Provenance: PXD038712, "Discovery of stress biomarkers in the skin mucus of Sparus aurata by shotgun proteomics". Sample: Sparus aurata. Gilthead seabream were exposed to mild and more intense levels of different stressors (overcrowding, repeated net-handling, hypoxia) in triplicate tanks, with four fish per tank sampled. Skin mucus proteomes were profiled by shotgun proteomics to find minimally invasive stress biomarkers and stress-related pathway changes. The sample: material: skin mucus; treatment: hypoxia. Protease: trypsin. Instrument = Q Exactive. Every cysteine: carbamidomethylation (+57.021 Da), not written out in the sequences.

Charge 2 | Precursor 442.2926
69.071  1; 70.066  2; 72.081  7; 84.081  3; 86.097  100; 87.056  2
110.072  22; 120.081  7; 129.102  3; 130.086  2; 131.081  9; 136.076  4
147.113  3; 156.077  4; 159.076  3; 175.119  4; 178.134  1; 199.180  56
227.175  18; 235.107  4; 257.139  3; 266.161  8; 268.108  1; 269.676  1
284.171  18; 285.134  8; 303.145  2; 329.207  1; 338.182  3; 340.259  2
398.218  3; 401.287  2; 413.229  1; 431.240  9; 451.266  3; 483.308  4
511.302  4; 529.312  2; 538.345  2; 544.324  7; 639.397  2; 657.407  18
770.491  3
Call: LILLFHK
Certainty: moderate
Next best: LLIIFHK (very low)
Annotated peaks for the leading candidate: immonium K-NH3 at 84.081 | immonium L/I at 86.097 | immonium H at 110.072 | immonium F at 120.081 | y1-H2O at 129.102 | y1-NH3 at 130.086 | y1 at 147.113 | a2 at 199.180 | b2 at 227.175 | int FH-CO at 257.139 | y2-H2O at 266.161 | y2 at 284.171 | int FH at 285.134 | y5^2 at 329.207 | b3 at 340.259 | int LFH at 398.218 | y3-H2O at 413.229 | y3 at 431.240 | int LLFH at 511.302 | y4 at 544.324 | y5 at 657.407 | y6 at 770.491